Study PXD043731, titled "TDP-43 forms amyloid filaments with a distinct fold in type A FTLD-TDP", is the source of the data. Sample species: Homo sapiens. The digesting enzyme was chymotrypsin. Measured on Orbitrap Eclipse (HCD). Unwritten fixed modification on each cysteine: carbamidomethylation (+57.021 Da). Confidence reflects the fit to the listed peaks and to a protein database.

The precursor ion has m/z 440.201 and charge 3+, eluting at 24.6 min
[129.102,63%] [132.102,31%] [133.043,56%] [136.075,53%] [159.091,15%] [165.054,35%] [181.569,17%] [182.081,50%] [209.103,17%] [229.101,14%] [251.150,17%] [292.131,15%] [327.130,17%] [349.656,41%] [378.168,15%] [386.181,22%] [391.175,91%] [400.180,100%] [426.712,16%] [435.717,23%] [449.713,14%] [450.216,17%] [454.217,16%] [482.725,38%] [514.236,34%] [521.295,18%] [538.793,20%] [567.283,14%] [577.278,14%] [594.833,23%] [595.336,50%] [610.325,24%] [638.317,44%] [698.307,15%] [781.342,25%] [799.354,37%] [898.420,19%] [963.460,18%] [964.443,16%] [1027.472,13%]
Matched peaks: 132.10 is y1; 292.13 is y2; 698.31 is b5; 349.66 is b5^2+; 799.35 is b6; 400.18 is b6^2+; 898.42 is b7; 449.71 is b7^2+; 1027.47 is b8; 514.24 is b8^2+; 577.28 is y9-H2O^2+; 781.34 is b6-H2O; 391.18 is b6-H2O^2+; 963.46 is b8-CH4SO; 133.04 is immonium C(cam)
Possible sequences:
- M[Oxidation]HRQETVECL (98%)
Mods: oxidation on M1
Chemical formula: C52H87N17O19S2
Calculated monoisotopic mass: 1317.5806 Da
Backbone bonds with an ion: 5 of 9
Precursor neutral mass: 1317.581 Da
Termini: one end was not made by the enzyme